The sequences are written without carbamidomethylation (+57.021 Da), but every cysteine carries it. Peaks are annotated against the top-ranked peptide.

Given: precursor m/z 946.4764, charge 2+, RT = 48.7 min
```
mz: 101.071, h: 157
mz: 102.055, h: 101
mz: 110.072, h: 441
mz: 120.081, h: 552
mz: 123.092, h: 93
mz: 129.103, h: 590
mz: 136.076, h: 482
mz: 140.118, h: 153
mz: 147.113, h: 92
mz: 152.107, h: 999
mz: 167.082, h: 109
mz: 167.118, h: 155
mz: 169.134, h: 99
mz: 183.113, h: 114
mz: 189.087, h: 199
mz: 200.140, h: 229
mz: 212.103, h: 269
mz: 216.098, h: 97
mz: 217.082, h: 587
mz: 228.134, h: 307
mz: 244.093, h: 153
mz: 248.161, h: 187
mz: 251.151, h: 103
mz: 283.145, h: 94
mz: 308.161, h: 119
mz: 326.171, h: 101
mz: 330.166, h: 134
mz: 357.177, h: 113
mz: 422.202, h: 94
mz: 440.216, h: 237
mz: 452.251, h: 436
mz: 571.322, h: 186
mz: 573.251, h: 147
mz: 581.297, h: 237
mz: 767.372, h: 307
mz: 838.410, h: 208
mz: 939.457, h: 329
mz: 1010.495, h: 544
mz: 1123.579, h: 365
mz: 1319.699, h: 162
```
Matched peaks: {"y1 +K": 147.11, "y2 +T": 248.16, "y4 +GF": 452.25, "y5 +E": 581.30, "y6 +W": 767.37, "y7 +A": 838.41, "y8 +T": 939.46, "y9 +A": 1010.50, "y10 +L": 1123.58, "y11 +K(+68.03)": 1319.70, "b2 +SE": 217.08, "b3 +L": 330.17, "b5 +NE": 573.25, "y1-H2O": 129.10, "a2": 189.09, "internal-LN-CO": 200.14, "internal-NE-CO": 216.10, "internal-LN": 228.13, "internal-NE": 244.09, "internal-EK(+68.03)-H2O": 308.16, "internal-EK(+68.03)": 326.17, "internal-ELN": 357.18, "internal-NEK(+68.03)-H2O": 422.20, "internal-NEK(+68.03)": 440.22, "imm(E)": 102.06, "imm(F)": 120.08}
Best match: SELNEK(+68.03)LATAWEGFTK
Assignment confidence: high
Also possible: nothing close
Molecular formula: C86H130N20O28; Calculated monoisotopic mass: 1890.9363 Da; Mass error: +1.0 ppm; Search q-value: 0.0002; Order not shown by the fragments: S1-E2, N4-E5, G13-F14

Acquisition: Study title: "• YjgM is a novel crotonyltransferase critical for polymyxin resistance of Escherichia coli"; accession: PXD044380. organism=Escherichia coli. Recorded for this sample: material: whole-cell protein; genotype: wild type; extract: crotonyl-lysine peptide enrichment. Peptides were produced with trypsin as the protease. MS instrument: Q Exactive | fragmentation: HCD.